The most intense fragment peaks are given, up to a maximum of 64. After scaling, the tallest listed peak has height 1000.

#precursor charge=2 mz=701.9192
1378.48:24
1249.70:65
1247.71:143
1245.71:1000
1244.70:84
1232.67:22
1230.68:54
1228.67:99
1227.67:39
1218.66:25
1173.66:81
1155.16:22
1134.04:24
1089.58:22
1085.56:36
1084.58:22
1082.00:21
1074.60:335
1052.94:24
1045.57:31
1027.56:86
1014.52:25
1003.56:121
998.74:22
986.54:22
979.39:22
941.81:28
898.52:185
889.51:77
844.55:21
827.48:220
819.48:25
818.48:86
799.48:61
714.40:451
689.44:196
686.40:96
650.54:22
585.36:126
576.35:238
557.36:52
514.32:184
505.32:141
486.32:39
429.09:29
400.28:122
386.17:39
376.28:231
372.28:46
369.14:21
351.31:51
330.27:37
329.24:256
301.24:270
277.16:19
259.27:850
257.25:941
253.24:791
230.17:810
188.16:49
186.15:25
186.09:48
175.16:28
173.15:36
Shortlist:
  (tmt)-VANAELAEK(tmt): 0.99
Error: +0.4 ppm
Explained intensity: 47%
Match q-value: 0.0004
Matched peaks: 376.28 [y1], 505.32 [y2], 576.35 [y3], 689.44 [y4], 818.48 [y5], 889.51 [y6], 1003.56 [y7], 1074.60 [y8], 329.24 [b1], 400.28 [b2], 514.32 [b3], 585.36 [b4], 714.40 [b5], 827.48 [b6], 898.52 [b7], 1027.56 [b8], 986.54 [y7-17], 301.24 [a1], 372.28 [a2], 486.32 [a3], 557.36 [a4], 686.40 [a5], 386.17 [internal-ANAE], 230.17 [cleaved tag]

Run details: The biological material was derived from Mytilus galloprovincialis. The sample: run type: fraction series; material: gills; mixed conditions: control, solvent control (acetone) and TDCPP 10 µg/L at 7 and 28 days; extract: high pH reversed-phase peptide fraction; fraction: fraction 3. The sample was digested using trypsin. Instrument for these spectra: LTQ Orbitrap Elite.